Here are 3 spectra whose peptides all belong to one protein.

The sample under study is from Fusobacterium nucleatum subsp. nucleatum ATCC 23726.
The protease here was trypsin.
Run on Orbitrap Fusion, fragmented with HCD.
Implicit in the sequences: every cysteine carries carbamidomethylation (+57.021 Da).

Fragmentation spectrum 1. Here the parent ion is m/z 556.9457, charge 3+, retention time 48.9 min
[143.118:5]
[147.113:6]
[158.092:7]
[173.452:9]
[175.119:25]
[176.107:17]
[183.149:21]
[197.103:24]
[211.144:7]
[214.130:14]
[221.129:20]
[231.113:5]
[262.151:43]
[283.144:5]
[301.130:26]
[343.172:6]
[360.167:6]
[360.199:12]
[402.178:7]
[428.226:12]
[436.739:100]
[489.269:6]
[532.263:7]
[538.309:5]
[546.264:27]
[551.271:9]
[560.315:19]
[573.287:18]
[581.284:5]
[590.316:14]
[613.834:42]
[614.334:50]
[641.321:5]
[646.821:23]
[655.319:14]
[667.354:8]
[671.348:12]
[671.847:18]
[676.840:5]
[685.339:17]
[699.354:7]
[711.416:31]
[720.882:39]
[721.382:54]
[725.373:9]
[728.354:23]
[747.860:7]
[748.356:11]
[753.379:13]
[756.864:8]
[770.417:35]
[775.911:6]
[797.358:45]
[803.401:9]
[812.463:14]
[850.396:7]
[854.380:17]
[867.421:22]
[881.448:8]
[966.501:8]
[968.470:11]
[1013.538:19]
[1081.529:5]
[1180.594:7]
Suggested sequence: GRYFGTDGIRGEANR (prob. 0.99)
Fragment matches: {"436.739": "y8 2+", "797.358": "b7", "546.264": "y5", "175.119": "y1", "197.103": "b2-NH3", "728.354": "y13 2+", "646.821": "y12 2+", "573.287": "y11 2+", "854.380": "b8", "685.339": "y6-NH3", "655.319": "b12 2+", "214.130": "b2", "360.199": "y3", "428.226": "y8-NH3 2+", "748.356": "b14 2+ M+1", "551.271": "prec-NH3 3+", "1180.594": "b11", "158.092": "y1-NH3", "747.860": "b14 2+", "343.172": "y3-NH3", "360.167": "b3-NH3", "581.284": "b5"}

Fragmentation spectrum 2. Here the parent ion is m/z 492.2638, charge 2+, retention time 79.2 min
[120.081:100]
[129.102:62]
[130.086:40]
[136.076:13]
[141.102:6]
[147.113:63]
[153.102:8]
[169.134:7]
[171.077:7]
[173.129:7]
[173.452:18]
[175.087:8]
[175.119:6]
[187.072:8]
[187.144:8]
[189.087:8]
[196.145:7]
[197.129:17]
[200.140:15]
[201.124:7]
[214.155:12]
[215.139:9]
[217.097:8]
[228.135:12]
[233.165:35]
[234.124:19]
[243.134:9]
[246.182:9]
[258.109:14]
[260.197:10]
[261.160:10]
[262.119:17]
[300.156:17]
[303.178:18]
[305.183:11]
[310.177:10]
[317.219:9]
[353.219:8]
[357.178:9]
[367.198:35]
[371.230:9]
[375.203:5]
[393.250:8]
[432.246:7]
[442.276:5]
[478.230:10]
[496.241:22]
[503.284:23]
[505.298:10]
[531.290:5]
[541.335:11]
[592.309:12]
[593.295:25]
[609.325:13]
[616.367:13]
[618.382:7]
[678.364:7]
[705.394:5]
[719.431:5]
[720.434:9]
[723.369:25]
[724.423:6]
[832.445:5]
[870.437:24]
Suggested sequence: IFNLEGYK (prob. 0.99)
Fragment matches: {"120.081": "imm(F)", "147.113": "y1", "129.102": "y1-H2O", "130.086": "y1-NH3", "233.165": "a2", "367.198": "y3", "723.369": "y6", "870.437": "y7", "496.241": "y4", "234.124": "internal FN-CO", "262.119": "internal FN", "300.156": "internal LEG", "200.140": "internal NL-CO", "609.325": "y5", "136.076": "imm(Y)", "228.135": "internal NL", "261.160": "b2", "478.230": "y4-H2O", "310.177": "y2", "243.134": "internal LE", "357.178": "internal NLE", "215.139": "internal LE-CO", "187.072": "internal EG", "375.203": "b3"}

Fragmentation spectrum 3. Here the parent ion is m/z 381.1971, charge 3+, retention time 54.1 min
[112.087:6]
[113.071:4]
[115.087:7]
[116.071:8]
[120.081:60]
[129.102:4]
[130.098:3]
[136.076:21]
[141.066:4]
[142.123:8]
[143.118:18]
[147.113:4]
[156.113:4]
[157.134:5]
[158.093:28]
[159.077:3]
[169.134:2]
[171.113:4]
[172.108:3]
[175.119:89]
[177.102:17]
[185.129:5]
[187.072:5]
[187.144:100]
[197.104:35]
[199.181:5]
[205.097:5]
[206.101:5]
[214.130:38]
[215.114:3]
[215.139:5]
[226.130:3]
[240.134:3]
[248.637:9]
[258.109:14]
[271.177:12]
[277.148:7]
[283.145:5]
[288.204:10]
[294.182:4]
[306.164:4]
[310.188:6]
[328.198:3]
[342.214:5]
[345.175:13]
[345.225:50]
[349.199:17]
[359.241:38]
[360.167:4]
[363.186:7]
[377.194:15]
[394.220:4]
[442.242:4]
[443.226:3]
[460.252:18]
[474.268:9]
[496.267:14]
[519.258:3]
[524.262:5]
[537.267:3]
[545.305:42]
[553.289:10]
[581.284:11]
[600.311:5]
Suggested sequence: GRYFGTDGIR (prob. 0.99)
Fragment matches: {"175.119": "y1", "120.081": "imm(F)", "345.225": "y3", "214.130": "b2", "197.104": "b2-NH3", "158.093": "y1-NH3", "136.076": "imm(Y)", "460.252": "y4", "143.118": "internal GI-CO", "349.199": "a3", "177.102": "internal FG-CO", "377.194": "b3", "496.267": "a4", "271.177": "y2-NH3", "581.284": "b5", "553.289": "a5", "288.204": "y2", "112.087": "imm(R-NH3)", "524.262": "b4", "600.311": "y6-H2O", "205.097": "internal FG", "141.066": "internal GT-H2O", "171.113": "internal GI", "360.167": "b3-NH3", "442.242": "y4-H2O", "328.198": "y3-NH3", "159.077": "internal GT", "443.226": "y4-NH3"}

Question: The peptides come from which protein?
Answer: Phosphoglucosamine mutase (glmM, Q8R6A7).

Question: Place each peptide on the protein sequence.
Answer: GRYFGTDGIR (2-11), GRYFGTDGIRGEANR (2-16), IFNLEGYK (114-121).

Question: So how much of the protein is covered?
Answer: covered=23; length=452 residues; coverage=5%